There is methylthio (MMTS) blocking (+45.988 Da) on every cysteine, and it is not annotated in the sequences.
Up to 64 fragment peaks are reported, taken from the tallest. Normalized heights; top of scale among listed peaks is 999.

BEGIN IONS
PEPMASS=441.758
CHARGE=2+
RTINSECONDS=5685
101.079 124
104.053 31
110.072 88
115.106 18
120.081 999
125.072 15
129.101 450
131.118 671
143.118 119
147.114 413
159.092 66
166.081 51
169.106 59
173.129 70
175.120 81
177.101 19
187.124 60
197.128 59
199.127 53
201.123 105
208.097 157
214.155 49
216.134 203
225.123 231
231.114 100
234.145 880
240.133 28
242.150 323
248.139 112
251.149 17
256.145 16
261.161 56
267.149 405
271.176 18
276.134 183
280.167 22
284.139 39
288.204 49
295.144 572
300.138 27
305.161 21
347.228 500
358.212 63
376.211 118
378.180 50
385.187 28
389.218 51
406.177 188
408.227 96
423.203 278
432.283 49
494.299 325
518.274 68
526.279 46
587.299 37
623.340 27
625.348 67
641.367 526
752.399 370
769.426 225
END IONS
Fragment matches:
147.114	y1 +K
234.145	y2 +S
347.228	y3 +L
494.299	y4 +F
641.367	y5 +F
769.426	y6 +Q
242.150	b2 +IQ
389.218	b3 +F
216.134	y2-H2O
752.399	y6-NH3
376.211	y6-H2O++
225.123	b2-NH3
518.274	b4-H2O
214.155	a2
173.129	LS-CO internal
201.123	LS internal
248.139	QF-CO internal
261.161	FL internal
267.149	FF-CO internal
276.134	QF internal
295.144	FF internal
408.227	FFL internal
423.203	QFF internal
120.081	immonium F
Putative peptide: IQFFLSK
Chance of being right: 99%
Modified residues: none | Formula: C44H67N9O10 | Monoisotopic mass: 881.5011 Da | Share of listed intensity explained: 70% | Protein match: Protein DEK (DEK, A0A8V0Y1P8) | Protein positions: 91-97 | Observed mass: 881.501 Da | Order not shown by the fragments: none

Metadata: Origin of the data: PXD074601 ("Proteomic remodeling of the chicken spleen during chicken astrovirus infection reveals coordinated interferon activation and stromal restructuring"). The sample was obtained from Gallus gallus. Experimental condition: strain: specific-pathogen-free White Leghorn; material: spleen; time: 4 days post-infection. For digestion, trypsin was used. Acquisition was done on Q Exactive.